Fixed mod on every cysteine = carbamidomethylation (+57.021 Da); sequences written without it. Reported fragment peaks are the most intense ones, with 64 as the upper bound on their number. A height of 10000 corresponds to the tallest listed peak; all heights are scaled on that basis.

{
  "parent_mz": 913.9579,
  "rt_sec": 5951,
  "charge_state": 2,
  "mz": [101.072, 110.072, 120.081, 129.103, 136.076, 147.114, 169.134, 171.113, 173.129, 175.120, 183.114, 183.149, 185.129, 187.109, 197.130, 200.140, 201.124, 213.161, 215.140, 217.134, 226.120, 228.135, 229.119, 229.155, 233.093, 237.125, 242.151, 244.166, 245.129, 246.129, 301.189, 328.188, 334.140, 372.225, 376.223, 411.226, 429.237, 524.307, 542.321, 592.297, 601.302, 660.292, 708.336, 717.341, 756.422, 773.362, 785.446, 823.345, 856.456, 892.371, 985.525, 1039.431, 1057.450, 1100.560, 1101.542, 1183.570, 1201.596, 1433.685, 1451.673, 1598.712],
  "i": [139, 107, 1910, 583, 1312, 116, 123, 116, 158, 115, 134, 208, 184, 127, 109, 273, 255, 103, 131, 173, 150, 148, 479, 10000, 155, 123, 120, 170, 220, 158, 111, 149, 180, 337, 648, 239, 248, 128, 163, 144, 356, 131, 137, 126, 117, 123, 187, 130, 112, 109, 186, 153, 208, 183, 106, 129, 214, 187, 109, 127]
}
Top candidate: LDVTLKDAEDTYSFPL [almost certain, 99%]
Modifications: none
Chemical formula: C83H127N17O29
Theoretical neutral mass: 1825.8986 Da
Error: +1.5 ppm
Neutral mass: 1825.901 Da
Specificity: one end was not made by the enzyme
Stretches of unproven order: L1-D2, K6-D7, A8-E9, Y12-S13, P15-L16
Fragment annotation:
229.155	y2
120.081	F immonium
136.076	Y immonium
376.223	y3
229.119	b2
601.302	b11++
201.124	a2
429.237	b4
411.226	b4-H2O
245.129	internal FP
1201.596	b11
785.446	b7
1433.685	b13-H2O
985.525	b9
1100.560	b10
217.134	internal FP-CO
542.321	b5
328.188	b3
592.297	b11-H2O++
215.140	internal TL
524.307	b5-H2O
717.341	b13-H2O++
197.130	internal TL-H2O

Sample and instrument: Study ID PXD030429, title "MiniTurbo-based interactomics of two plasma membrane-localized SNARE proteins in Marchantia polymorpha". The sample under study is from Marchantia polymorpha. The study sets up miniTurbo-based proximity biotin labelling in the liverwort Marchantia polymorpha, using the plasma membrane SNARE proteins MpSYP12A and MpSYP13B as baits. Streptavidin pulldowns are compared with a Myc co-immunoprecipitation approach to identify candidate interactors of each SNARE. enzyme=trypsin. Fragmentation was carried out by HCD, with Q Exactive as the instrument.